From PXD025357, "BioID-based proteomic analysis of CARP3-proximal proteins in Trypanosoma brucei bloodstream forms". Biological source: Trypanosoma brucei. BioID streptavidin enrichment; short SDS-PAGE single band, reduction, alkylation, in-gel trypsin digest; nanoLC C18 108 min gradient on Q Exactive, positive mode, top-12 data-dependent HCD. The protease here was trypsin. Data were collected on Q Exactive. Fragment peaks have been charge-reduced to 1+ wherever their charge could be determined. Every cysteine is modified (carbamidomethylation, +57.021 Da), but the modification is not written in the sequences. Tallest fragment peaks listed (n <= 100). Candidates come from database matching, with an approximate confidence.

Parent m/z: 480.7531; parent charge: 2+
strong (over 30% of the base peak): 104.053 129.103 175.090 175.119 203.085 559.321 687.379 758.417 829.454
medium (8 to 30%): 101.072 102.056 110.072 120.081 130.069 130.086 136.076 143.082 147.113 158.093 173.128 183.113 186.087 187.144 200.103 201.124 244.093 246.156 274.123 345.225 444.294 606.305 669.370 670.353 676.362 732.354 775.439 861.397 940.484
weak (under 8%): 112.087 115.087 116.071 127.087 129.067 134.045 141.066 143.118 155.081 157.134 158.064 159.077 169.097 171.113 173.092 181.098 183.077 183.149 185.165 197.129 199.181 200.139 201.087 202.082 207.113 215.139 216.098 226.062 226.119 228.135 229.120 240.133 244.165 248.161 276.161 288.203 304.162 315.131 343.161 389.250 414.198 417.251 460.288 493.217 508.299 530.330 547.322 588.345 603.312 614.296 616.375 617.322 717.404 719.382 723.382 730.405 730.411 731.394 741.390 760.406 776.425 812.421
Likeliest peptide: MAAQDVVAR (confidence 0.90)
Mods: none; Formula: C39H69N13O13S; Intensity explained: 55%; Source protein: Small ribosomal subunit protein uS11 (RPS14, P19800); Protein positions: 69-77; Neutral mass: 959.492 Da; Peptide ends: one end was not made by the enzyme; Order taken from the database: none
Fragment matches: {"101.07": "imm Q", "104.05": "imm M", "112.09": "imm R-NH3", "115.09": "int AA-CO", "143.08": "int AA", "143.12": "int VA-CO", "158.09": "y1-NH3", "171.11": "int VA", "175.09": "a2", "175.12": "y1", "200.10": "int AQ", "203.09": "b2", "216.10": "int QD-CO", "244.09": "int QD", "246.16": "y2", "274.12": "b3", "315.13": "int AQD", "343.16": "int QDV", "345.23": "y3", "414.20": "int AQDV", "444.29": "y4", "559.32": "y5", "669.37": "y6-H2O", "670.35": "y6-NH3", "687.38": "y6", "741.39": "y7-NH3", "758.42": "y7", "812.42": "y8-NH3", "829.45": "y8"}